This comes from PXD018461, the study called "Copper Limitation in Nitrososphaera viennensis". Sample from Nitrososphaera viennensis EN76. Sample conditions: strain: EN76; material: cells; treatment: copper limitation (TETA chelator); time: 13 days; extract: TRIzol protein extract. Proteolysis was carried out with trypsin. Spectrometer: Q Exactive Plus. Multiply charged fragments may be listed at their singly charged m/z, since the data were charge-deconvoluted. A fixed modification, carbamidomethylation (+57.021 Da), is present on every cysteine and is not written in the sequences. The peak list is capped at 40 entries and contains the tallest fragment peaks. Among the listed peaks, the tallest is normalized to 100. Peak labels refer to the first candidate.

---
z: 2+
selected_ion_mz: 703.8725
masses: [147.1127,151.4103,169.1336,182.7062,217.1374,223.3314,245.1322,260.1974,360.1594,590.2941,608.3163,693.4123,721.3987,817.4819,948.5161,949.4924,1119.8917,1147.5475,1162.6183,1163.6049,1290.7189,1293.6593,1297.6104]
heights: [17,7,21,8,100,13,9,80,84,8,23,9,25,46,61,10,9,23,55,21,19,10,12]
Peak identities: 147.1127: y(1), 260.1974: y(2), 817.4819: y(8), 948.5161: y(9), 1162.6183: y(11), 1293.6593: y(12), 245.1322: b(2), 360.1594: b(3), 1147.5475: b(11), 217.1374: a(2)
Top hit: IMDVMSGKVADLK - near certain
Elemental formula: C60H107N15O19S2; Mass error: -0.3 ppm; Intensity explained: 72%; Cleavages seen: 7 of 12; Protein match: Fructose-1,6-bisphosphate aldolase/phosphatase (fbp, A0A060HR72); Position in protein: 168-180; Taxon: Nitrososphaera viennensis; Neutral mass: 1405.730 Da